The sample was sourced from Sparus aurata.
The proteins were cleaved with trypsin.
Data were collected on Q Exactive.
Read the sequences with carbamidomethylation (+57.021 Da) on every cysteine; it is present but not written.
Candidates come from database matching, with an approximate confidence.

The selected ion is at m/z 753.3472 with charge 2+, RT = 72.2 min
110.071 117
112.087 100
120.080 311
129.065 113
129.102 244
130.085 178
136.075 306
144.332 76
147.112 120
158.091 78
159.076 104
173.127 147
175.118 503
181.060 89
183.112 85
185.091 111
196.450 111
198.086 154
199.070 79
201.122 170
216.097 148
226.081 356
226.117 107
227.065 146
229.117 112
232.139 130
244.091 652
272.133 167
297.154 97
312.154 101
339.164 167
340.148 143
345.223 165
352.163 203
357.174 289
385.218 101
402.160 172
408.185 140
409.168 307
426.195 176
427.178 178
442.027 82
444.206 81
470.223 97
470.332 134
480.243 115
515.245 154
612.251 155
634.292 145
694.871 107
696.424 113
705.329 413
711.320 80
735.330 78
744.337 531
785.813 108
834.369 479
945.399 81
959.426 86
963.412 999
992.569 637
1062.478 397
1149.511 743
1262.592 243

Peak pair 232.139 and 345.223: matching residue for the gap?
Delta = 113.084; match: leucine or isoleucine (L/I) (residue mass 113.084).

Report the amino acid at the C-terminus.
It is arginine (R).

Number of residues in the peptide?
Peptide length = 13 residues.

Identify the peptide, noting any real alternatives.
QDLSVEEACELGR
How sure: 99%

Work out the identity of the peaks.
  112.087 imm R-NH3
  158.091 y1-NH3
  173.127 internal LS-CO
  175.118 y1
  183.112 internal LS-H2O
  201.122 internal LS
  216.097 a2
  226.081 b2-H2O
  227.065 b2-NH3
  229.117 internal DL
  232.139 y2
  244.091 b2
  339.164 b3-H2O
  340.148 b3-NH3
  345.223 y3
  357.174 b3
  426.195 b4-H2O
  427.178 b4-NH3
  444.206 b4
  634.292 y5
  705.329 y6
  744.337 prec-H2O^2
  834.369 y7
  945.399 y8-H2O
  963.412 y8
  1062.478 y9
  1149.511 y10
  1262.592 y11

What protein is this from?
Proteasome subunit beta (PSMB5, A0A671X116), residues 233 to 245.